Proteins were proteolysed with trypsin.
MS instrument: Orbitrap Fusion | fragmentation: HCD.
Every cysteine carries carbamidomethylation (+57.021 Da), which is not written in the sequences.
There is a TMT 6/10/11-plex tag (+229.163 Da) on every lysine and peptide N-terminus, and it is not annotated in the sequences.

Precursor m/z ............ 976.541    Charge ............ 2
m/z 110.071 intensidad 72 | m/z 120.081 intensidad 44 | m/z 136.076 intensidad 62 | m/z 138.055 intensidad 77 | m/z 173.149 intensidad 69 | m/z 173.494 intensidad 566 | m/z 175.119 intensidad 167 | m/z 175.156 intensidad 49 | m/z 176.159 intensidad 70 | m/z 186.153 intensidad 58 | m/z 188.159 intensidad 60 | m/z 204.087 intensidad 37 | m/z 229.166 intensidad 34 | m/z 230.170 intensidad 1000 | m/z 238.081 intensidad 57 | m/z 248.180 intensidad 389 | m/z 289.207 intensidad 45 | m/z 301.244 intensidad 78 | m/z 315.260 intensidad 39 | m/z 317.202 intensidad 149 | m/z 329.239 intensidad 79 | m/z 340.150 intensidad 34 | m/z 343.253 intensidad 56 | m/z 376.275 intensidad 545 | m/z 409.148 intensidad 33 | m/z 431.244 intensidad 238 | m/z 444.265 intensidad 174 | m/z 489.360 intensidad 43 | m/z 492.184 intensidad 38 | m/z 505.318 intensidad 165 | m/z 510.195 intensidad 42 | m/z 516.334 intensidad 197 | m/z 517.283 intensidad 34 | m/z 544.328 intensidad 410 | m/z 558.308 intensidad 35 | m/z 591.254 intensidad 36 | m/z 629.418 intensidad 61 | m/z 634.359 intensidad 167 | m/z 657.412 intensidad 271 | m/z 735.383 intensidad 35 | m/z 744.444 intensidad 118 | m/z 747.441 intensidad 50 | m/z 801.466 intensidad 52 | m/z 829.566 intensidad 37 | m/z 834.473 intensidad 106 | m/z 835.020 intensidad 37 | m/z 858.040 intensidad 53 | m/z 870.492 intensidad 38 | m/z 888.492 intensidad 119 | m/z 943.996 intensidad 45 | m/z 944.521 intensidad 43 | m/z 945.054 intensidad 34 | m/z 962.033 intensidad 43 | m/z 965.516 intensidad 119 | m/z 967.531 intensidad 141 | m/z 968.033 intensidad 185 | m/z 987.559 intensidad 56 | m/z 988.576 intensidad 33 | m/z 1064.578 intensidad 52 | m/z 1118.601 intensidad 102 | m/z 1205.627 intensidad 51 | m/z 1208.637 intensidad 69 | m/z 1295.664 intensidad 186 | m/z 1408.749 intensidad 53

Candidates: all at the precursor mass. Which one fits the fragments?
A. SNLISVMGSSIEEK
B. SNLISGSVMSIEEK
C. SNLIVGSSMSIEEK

Candidate B: SNLISGSVMSIEEK. Matched b and y fragment ions: 15 for A, 20 for B and 15 for C.

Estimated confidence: 0.99
Assignments: {"376.275": "y1", "505.318": "y2", "634.359": "y3", "747.441": "y4", "834.473": "y5", "965.516": "y6", "1064.578": "y7", "1208.637": "y9", "1295.664": "y10", "1408.749": "y11", "317.202": "b1", "431.244": "b2", "544.328": "b3", "657.412": "b4", "744.444": "b5", "801.466": "b6", "888.492": "b7", "987.559": "b8", "1118.601": "b9", "1205.627": "b10", "870.492": "b7-H2O", "289.207": "a1", "516.334": "a3", "629.418": "a4", "967.531": "p-H2O^2", "968.033": "p-NH3^2", "230.170": "intact tag"}